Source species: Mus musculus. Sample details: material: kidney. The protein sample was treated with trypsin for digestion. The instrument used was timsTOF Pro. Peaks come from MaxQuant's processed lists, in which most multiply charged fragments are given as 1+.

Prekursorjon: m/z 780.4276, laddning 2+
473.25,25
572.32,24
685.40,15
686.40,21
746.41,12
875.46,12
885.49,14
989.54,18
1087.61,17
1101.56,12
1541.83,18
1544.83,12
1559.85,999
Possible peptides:
* AVILELKEAEC[Carbamidomethyl]AK[hydroxyisobutyryl] (0.20)
* AVILELK[hydroxyisobutyryl]EAEC[Carbamidomethyl]AK (0.10)
Localization is not certain.
Measured neutral mass: 1558.841 Da
Matched peaks (first sequence): no ion series assigned